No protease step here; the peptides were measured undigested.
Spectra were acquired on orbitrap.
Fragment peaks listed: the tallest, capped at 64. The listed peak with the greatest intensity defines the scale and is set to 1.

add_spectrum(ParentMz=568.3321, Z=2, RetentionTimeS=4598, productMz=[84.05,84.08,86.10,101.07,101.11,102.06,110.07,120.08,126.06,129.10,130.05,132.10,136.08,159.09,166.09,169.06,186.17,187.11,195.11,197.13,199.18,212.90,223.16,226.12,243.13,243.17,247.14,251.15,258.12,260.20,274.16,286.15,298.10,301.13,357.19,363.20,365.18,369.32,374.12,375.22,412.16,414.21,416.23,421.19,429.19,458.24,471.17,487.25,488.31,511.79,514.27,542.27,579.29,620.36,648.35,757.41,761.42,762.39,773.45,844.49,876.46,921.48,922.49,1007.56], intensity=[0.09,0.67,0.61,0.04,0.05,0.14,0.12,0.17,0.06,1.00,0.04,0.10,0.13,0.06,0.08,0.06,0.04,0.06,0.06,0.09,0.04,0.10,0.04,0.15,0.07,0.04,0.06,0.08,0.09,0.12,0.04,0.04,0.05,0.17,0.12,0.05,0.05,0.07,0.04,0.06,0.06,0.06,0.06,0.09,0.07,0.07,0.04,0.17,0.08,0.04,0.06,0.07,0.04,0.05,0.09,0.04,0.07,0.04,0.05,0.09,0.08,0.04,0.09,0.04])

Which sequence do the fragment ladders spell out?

Precursor neutral mass is 1134.650 Da (m/z 568.3321, charge state 2+).

In the y series, reading runs from the C-terminus and begins at water plus a proton (19.018):
y1 132.10: +113.08 = L/I
y2 260.20: +128.10 = K
y3 375.22: +115.02 = D
y4 488.31: +113.09 = L/I
y6 773.45: +285.14 = a gap that could be E + R, or V + W
y7 844.49: +71.04 = A
y8 1007.56: +163.07 = Y
What is left from the last y ion to MH+: 128.10 = K

b ladder, starting at 1.007 for a proton, read from the N-terminus:
b? 363.20: +362.19 = a gap of unknown composition
b? 648.35: +285.15 = a gap that could be E + R, or V + W
b? 761.42: +113.07 = L/I
b? 876.46: +115.04 = D
Gap from the last b ion to MH+ - H2O: 241.19 = a gap that could be K + L/I

Reading, N- to C-terminus: KYA<gap 285.15>LDKL (unresolved stretches are given as masses). I and L are not distinguished.

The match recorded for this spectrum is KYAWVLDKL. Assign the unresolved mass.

WV weighs 285.148, for the gap of 285.15.
The peptide's calculated mass is 1134.644 Da.

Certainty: 99%
Peak labels: imm(K-17) at 84.08, imm(L/I) at 86.10, a1 at 101.11, y1 at 132.10, imm(Y) at 136.08, imm(W) at 159.09, y2-17 at 243.17, y2 at 260.20, b2-18 at 274.16, int AWV at 357.19, b3 at 363.20, y3 at 375.22, int YAW at 421.19, y4 at 488.31, a5 at 620.36, b5 at 648.35, b6 at 761.42, y6 at 773.45, y7 at 844.49, b7 at 876.46, y8 at 1007.56